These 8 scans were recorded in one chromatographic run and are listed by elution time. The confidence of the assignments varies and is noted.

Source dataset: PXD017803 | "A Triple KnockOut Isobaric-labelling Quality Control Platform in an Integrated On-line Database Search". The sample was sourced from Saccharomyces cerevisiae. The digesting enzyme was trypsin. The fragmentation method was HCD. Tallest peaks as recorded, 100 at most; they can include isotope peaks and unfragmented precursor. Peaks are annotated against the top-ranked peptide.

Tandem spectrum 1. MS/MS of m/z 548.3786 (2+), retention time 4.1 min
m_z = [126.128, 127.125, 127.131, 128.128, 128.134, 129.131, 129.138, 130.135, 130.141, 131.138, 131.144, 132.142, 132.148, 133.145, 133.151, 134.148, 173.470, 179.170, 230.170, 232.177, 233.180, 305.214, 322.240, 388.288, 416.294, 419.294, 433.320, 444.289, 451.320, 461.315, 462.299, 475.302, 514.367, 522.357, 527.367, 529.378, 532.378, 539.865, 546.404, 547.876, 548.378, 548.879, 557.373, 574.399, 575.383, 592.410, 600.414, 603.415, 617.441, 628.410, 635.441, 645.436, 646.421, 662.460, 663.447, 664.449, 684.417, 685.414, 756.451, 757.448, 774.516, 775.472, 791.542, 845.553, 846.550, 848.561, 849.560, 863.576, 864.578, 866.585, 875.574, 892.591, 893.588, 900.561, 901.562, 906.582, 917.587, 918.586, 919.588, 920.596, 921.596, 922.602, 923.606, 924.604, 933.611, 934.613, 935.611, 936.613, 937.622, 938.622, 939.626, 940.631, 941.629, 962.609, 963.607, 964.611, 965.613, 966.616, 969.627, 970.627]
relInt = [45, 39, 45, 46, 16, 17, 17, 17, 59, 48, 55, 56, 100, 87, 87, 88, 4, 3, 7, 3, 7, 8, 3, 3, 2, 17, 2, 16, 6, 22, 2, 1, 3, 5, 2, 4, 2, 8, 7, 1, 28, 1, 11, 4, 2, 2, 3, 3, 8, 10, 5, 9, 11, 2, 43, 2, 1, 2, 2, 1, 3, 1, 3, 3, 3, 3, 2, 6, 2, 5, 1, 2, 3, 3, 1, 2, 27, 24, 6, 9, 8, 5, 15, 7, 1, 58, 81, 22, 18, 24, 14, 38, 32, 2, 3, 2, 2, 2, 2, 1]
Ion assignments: none
Possible sequences: none found

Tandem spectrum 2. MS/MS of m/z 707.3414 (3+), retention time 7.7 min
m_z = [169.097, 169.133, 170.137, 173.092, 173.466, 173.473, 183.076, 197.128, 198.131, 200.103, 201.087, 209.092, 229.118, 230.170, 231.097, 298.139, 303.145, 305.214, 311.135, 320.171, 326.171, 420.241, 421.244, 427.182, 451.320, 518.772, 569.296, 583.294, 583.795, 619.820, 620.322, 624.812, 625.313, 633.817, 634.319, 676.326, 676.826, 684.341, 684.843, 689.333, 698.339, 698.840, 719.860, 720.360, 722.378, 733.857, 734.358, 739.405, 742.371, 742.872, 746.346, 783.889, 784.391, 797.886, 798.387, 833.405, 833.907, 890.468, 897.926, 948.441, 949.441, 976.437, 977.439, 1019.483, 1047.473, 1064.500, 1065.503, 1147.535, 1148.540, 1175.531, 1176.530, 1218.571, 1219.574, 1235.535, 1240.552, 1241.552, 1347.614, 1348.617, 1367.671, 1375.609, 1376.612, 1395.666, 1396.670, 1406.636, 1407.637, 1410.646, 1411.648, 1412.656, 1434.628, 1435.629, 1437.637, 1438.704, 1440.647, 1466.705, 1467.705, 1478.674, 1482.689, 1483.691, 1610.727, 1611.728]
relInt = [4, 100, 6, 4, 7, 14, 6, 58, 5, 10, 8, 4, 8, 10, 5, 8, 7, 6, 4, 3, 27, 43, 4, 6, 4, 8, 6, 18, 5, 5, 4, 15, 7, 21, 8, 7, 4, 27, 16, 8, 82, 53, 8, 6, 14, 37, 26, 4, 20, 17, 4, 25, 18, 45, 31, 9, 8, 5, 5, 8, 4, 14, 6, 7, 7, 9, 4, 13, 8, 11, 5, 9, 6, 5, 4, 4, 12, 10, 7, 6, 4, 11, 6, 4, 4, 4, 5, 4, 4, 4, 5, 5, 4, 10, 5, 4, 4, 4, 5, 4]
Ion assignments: none
Possible sequences: unassigned

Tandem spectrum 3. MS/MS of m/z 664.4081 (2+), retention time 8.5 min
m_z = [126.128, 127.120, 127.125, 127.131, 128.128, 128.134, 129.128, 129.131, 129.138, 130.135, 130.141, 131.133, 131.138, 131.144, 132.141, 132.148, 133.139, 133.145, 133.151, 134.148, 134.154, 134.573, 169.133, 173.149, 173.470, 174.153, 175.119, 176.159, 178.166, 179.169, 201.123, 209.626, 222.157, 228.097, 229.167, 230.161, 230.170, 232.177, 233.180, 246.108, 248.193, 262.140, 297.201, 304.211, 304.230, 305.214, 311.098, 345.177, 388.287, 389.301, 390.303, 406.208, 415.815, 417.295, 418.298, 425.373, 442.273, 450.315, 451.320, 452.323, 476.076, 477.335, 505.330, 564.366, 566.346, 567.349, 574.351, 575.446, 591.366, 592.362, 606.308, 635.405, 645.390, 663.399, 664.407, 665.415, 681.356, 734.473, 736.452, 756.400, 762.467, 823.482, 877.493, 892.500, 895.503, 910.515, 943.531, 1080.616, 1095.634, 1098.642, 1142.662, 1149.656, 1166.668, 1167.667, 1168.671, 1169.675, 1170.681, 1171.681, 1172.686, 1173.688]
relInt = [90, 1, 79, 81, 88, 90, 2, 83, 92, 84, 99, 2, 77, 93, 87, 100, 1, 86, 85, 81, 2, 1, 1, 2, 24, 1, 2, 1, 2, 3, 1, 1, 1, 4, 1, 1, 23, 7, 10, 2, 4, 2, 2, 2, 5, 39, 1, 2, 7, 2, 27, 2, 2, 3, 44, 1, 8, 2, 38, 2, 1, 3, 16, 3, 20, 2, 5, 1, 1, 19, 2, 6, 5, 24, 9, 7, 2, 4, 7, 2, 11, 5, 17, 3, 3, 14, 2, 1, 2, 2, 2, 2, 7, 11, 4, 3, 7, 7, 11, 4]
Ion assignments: {"451.320": "y1", "566.346": "y2", "736.452": "y4", "823.482": "y5", "910.515": "y6", "418.298": "b1", "505.330": "b2", "592.362": "b3", "762.467": "b5", "877.493": "b6", "892.500": "y6-H2O", "574.351": "b3-H2O", "645.390": "b4-H2O", "390.303": "a1", "477.335": "a2", "564.366": "a3", "734.473": "a5", "664.407": "p^2", "305.214": "intact tag", "452.323": "y1 iso1", "567.349": "y2 iso1"}
Possible sequences:
1. [iTRAQ8plex]-ISSAVDK[iTRAQ8plex] (high, 90%)
Cleavages seen: 5 of 6
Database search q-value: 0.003

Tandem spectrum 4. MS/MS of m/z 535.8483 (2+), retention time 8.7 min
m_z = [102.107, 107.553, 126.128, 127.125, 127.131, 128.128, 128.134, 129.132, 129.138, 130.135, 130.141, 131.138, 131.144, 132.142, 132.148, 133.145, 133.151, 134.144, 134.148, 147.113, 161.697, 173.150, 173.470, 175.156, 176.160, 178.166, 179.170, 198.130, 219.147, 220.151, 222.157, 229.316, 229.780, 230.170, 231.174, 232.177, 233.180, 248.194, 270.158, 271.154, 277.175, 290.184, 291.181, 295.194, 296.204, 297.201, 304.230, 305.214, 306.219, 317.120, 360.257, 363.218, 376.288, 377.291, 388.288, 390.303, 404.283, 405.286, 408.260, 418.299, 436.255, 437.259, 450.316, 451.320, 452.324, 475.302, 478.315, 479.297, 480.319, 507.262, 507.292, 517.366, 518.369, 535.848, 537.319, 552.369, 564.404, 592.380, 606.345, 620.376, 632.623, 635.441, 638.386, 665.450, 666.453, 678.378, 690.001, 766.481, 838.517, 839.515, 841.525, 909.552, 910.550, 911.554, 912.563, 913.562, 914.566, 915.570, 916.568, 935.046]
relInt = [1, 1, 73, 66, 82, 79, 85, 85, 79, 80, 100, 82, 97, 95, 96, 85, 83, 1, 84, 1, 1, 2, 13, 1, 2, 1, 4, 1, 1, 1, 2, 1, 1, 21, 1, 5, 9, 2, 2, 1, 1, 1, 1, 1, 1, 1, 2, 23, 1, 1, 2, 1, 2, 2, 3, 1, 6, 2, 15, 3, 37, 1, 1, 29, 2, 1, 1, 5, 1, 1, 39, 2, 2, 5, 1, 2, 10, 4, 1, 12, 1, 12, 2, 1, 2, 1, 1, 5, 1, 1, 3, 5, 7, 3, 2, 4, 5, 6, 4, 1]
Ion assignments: none
Possible sequences: none found

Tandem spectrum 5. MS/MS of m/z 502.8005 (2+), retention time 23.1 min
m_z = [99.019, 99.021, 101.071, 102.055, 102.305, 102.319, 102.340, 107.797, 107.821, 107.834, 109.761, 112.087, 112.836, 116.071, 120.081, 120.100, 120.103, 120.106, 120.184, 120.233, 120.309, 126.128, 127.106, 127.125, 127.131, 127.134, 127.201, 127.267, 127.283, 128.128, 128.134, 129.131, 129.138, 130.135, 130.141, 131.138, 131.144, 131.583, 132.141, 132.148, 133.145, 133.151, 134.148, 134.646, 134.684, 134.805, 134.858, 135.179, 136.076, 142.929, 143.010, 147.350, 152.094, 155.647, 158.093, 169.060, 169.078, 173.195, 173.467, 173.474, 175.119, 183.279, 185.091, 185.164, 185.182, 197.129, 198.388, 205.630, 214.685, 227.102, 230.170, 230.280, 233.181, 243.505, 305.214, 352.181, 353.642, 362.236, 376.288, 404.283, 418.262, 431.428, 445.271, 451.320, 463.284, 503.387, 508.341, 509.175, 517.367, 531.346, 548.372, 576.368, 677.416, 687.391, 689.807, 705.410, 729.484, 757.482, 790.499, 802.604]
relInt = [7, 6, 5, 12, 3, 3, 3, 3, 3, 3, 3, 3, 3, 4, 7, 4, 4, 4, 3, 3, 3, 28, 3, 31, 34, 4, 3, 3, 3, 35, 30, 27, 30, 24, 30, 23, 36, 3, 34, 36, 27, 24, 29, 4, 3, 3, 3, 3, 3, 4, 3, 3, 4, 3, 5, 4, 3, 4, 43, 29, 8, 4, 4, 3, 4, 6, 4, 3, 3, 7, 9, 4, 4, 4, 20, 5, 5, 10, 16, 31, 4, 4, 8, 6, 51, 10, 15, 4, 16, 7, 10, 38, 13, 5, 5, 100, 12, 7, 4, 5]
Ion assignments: none
Possible sequences: unknown

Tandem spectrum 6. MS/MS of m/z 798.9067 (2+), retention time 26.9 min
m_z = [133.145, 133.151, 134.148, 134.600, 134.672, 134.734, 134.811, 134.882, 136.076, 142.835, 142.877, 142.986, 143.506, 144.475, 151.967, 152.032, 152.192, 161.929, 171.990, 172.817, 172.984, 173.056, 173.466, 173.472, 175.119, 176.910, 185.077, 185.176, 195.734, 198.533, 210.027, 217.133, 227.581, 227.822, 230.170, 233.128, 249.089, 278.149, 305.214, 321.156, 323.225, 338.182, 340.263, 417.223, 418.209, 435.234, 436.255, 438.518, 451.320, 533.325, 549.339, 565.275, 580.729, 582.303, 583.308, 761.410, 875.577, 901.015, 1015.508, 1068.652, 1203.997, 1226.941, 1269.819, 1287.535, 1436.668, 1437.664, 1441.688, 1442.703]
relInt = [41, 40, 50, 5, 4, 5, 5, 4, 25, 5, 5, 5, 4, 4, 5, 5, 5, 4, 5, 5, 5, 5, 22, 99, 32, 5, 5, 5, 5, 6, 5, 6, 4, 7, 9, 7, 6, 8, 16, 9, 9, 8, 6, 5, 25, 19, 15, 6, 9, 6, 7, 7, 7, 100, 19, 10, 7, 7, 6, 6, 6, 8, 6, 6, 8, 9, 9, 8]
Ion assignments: {"175.119": "y1", "338.182": "y2", "435.234": "y3", "582.303": "y4", "436.255": "b1", "549.339": "b2", "1015.508": "b6", "321.156": "y2-NH3", "417.223": "y3-H2O", "418.209": "y3-NH3", "565.275": "y4-NH3", "136.076": "immonium Y", "305.214": "intact tag", "583.308": "y4 iso1"}
Possible sequences:
1. [iTRAQ8plex]-MLSTYDFPYR (high, 95%)
Cleavages seen: 6 of 9
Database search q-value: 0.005

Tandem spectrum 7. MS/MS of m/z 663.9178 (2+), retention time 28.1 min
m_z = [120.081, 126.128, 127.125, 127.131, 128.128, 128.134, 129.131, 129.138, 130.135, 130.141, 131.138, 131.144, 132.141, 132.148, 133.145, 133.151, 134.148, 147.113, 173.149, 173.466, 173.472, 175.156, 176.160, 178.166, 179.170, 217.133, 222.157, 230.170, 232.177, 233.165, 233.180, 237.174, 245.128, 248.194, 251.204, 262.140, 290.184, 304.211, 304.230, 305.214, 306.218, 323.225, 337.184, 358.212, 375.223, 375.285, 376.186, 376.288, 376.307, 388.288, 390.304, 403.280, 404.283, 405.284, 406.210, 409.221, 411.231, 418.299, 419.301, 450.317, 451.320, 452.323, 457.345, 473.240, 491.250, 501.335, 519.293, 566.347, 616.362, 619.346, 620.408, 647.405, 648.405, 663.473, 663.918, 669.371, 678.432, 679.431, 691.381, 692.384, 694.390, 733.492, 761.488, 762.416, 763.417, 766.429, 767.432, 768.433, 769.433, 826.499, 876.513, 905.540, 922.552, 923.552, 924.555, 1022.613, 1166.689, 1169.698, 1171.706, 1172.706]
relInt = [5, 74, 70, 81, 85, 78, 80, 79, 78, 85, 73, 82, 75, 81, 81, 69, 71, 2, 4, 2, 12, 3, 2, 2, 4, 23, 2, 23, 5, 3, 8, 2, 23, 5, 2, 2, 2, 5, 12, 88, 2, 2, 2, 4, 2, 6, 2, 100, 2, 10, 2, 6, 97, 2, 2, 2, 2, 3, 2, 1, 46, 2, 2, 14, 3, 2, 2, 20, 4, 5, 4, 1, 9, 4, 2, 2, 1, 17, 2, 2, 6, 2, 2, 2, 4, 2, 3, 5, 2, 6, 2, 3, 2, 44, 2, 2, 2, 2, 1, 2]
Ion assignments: none
Possible sequences: no confident match

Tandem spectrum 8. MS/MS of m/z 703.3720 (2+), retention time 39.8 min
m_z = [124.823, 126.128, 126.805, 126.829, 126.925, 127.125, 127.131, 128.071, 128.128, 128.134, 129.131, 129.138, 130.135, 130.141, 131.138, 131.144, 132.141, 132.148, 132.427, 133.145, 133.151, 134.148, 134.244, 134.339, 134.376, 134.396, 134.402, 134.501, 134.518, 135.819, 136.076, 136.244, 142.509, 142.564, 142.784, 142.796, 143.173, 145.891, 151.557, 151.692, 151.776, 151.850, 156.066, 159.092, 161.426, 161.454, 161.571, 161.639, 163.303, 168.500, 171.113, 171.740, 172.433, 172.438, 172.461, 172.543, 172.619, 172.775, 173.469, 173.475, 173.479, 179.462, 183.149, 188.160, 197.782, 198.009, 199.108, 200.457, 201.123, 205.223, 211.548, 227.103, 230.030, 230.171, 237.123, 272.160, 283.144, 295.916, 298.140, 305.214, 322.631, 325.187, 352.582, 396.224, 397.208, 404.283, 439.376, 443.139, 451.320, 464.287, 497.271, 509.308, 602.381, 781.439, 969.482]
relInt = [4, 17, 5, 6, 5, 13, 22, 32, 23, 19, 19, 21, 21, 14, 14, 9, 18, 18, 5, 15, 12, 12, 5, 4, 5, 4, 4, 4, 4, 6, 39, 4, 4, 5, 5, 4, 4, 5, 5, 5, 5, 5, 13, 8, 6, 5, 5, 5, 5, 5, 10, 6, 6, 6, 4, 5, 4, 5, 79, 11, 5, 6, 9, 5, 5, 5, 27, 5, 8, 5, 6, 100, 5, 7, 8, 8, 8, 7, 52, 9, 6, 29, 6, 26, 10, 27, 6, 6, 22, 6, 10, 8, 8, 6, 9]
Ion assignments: none
Possible sequences: unknown